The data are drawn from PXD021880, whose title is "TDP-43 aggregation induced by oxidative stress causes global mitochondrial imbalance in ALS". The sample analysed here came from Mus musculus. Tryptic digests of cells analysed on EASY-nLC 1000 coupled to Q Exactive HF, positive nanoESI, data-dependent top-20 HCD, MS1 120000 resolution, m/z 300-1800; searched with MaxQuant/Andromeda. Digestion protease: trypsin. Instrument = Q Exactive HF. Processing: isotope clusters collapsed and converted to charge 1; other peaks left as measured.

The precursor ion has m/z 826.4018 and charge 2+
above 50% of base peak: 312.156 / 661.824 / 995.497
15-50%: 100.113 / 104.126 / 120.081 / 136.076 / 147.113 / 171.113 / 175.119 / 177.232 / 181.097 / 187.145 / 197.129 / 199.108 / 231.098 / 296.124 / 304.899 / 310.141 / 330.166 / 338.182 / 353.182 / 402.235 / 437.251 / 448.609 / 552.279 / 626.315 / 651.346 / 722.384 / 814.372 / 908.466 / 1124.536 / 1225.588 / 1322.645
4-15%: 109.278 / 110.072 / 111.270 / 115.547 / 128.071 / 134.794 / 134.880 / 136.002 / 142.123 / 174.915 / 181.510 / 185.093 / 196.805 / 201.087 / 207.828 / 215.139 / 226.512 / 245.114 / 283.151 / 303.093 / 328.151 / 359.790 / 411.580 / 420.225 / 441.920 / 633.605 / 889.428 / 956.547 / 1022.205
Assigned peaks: {"175.119": "y1", "338.182": "y2", "437.251": "y3", "552.279": "y4", "651.346": "y5", "722.384": "y6", "908.466": "y7", "995.497": "y8", "1124.536": "y9", "1225.588": "y10", "1322.645": "y11", "661.824": "y11++", "215.139": "b2", "330.166": "b3", "420.225": "y3-NH3", "197.129": "b2-H2O", "312.156": "b3-H2O", "187.145": "a2", "171.113": "int. AV", "181.097": "int. PT-H2O", "199.108": "int. PT", "231.098": "int. TE", "310.141": "int. PTE-H2O", "328.151": "int. PTE", "136.076": "immonium Y"}
Peptide: LTDPTESWAVDVYR, 99%
Modified residues: none
Molecular formula: C74H110N18O25
Precursor error: +0.1 ppm
Intensity explained: 57%
Backbone bonds with an ion: 12 of 13
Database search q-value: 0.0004
Protein match: Holliday junction recognition protein (Hjurp, Q6PG16)
Species: Mus musculus